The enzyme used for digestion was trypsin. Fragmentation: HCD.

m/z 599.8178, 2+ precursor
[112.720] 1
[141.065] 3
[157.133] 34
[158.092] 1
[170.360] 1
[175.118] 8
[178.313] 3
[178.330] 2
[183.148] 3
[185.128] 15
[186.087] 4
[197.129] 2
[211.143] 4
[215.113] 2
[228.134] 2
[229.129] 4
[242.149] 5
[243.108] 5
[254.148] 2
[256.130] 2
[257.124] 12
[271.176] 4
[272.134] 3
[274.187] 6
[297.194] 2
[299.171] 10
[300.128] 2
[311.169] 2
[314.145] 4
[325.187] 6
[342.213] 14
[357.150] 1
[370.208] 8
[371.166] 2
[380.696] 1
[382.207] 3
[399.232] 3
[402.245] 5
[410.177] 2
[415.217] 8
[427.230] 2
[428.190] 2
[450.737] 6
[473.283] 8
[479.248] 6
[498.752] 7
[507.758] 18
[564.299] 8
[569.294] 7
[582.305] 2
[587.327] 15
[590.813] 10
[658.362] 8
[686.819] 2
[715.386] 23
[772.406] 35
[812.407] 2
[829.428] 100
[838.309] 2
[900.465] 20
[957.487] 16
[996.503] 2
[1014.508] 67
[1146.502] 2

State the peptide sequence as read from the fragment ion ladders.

Since the precursor at m/z 599.8178 has charge 2+, its neutral mass is 1197.621 Da.

The y-ion series, read from the C-terminus, with a start of 19.018 (water plus a proton):
y1 175.118: +156.100 = R
y2 274.187: +99.069 = V
y3 402.245: +128.058 = Q
y4 473.283: +71.038 = A
y5 587.327: +114.044 = N
y6 658.362: +71.035 = A
y7 715.386: +57.024 = G
y8 772.406: +57.020 = G
y9 829.428: +57.022 = G
y10 900.465: +71.037 = A
y11 957.487: +57.022 = G
y12 1014.508: +57.021 = G
End of the y ladder to MH+: 184.12 = possibly A + L/I

b ladder, starting at 1.007 for a proton, read from the N-terminus:
b2 185.128: +184.121 = possibly A + L/I
b3 242.149: +57.021 = G
b4 299.171: +57.022 = G
b5 370.208: +71.037 = A
b6 427.230: +57.022 = G

The steps fix {184.121}GGAGGGANAQVR, where a mass stands for residues that they leave open.

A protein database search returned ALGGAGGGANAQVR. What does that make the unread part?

184.121 = AL (calculated 184.121)
Total: 1197.621 Da calculated, 1197.621 Da from the precursor.

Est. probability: 99%
Interpreted peaks: a2 at 157.133, y1-NH3 at 158.092, y1 at 175.118, b2 at 185.128, int AN at 186.087, int QV at 228.134, b3 at 242.149, int GAN at 243.108, int ANA at 257.124, a4 at 271.176, y2 at 274.187, b4 at 299.171, int GGAN at 300.128, int NAQ at 314.145, a5 at 342.213, b5 at 370.208, a6 at 399.232, y3 at 402.245, y9²⁺ at 415.217, b6 at 427.230, y10²⁺ at 450.737, y4 at 473.283, y11²⁺ at 479.248, y12²⁺ at 507.758, y13²⁺ at 564.299, y5 at 587.327, parent-H2O²⁺ at 590.813, y6 at 658.362, y7 at 715.386, y8 at 772.406, y9-NH3 at 812.407, y9 at 829.428, y10 at 900.465, y11 at 957.487, y12 at 1014.508